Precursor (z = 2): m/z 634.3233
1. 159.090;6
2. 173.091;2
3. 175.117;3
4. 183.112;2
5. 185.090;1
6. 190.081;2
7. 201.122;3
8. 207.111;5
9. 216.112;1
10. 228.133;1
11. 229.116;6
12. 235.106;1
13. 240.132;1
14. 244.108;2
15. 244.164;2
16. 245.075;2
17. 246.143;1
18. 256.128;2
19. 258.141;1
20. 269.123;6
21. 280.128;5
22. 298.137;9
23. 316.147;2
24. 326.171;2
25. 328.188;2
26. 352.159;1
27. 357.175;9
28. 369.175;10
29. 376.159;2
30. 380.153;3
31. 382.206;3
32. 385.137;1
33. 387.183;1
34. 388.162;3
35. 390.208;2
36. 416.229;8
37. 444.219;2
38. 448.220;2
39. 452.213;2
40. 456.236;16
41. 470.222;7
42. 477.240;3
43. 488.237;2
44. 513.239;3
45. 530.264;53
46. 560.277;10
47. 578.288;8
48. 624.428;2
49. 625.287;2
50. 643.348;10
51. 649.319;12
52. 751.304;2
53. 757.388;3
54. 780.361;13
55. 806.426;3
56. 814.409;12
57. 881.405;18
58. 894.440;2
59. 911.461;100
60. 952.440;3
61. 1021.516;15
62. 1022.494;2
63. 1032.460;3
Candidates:
#1 LDQPGNLPGSNR (99%)
Molecular formula: C52H86N18O19 | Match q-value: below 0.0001 | Protein: Proliferation marker protein Ki-67 (MKI67, P46013) | Position in protein: 1806-1817 | Organism: Homo sapiens
Peak labels:
1. 159.090;6 ?
2. 173.091;2 ?
3. 175.117;3 y1
4. 183.112;2 ?
5. 185.090;1 ?
6. 190.081;2 ?
7. 201.122;3 a2
8. 207.111;5 ?
9. 216.112;1 ?
10. 228.133;1 internal NL
11. 229.116;6 b2
12. 235.106;1 ?
13. 240.132;1 ?
14. 244.108;2 ?
15. 244.164;2 ?
16. 245.075;2 ?
17. 246.143;1 ?
18. 256.128;2 ?
19. 258.141;1 ?
20. 269.123;6 internal PGN
21. 280.128;5 ?
22. 298.137;9 ?
23. 316.147;2 ?
24. 326.171;2 ?
25. 328.188;2 ?
26. 352.159;1 ?
27. 357.175;9 b3
28. 369.175;10 ?
29. 376.159;2 ?
30. 380.153;3 ?
31. 382.206;3 internal PGNL
32. 385.137;1 ?
33. 387.183;1 ?
34. 388.162;3 ?
35. 390.208;2 ?
36. 416.229;8 ?
37. 444.219;2 ?
38. 448.220;2 ?
39. 452.213;2 ?
40. 456.236;16 y9^2
41. 470.222;7 ?
42. 477.240;3 ?
43. 488.237;2 ?
44. 513.239;3 y5-NH3
45. 530.264;53 y5
46. 560.277;10 ?
47. 578.288;8 ?
48. 624.428;2 ?
49. 625.287;2 b6
50. 643.348;10 y6
51. 649.319;12 ?
52. 751.304;2 ?
53. 757.388;3 y7
54. 780.361;13 ?
55. 806.426;3 ?
56. 814.409;12 y8
57. 881.405;18 ?
58. 894.440;2 y9-NH3
59. 911.461;100 y9
60. 952.440;3 ?
61. 1021.516;15 y10-H2O
62. 1022.494;2 y10-NH3
63. 1032.460;3 ?

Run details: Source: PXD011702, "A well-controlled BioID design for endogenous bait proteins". Taxonomy: Homo sapiens. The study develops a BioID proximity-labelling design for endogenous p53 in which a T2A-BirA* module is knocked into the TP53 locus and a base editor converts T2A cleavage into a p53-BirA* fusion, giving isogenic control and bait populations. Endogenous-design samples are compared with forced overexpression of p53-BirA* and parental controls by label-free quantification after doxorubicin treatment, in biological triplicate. The sample: strain: HCT116; material: cells; treatment: doxorubicin and biotin; dose: doxorubicin 1 µM; biotin 50 µM; time: 24 h; medium: McCoy's 5A with dialyzed FBS; extract: streptavidin enrichment of biotinylated proteins. The digestion used trypsin. Analysis was carried out on Q Exactive. Note that fragments of known charge are reported as if singly charged.